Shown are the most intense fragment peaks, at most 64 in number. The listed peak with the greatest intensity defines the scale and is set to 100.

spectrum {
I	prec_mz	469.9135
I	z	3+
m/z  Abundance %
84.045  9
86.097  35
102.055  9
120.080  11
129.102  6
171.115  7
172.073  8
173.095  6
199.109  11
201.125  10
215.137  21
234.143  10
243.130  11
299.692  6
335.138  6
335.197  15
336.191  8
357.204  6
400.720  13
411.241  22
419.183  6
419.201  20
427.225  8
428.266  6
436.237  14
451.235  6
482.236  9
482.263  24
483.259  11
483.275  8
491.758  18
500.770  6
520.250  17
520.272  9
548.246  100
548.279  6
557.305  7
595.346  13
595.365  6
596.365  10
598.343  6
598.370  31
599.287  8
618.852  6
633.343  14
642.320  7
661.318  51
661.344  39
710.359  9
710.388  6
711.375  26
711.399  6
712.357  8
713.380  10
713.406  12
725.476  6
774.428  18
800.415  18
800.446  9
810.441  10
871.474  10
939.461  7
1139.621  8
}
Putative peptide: AINHTGTDLGPVGR
Chance of being right: 0.80
Not ruled out: GNPTVEVDLFTSK with an M+1 precursor (0.05)
More than one sequence is compatible with the scan.
Peak annotations, assuming the first:
428.266,y4
598.370,y6
299.692,y6^2
713.406,y7
357.204,y7^2
871.474,y9
436.237,b4
411.241,y4-NH3
520.250,b5-NH3
482.236,b10-NH3^2
86.097,immonium L/I

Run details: Taxon: Homo sapiens. Sample conditions: material: induced pluripotent stem cells; strain: 32R1-P32. The digesting enzyme was trypsin. What were the spectra measured on? TripleTOF 5600.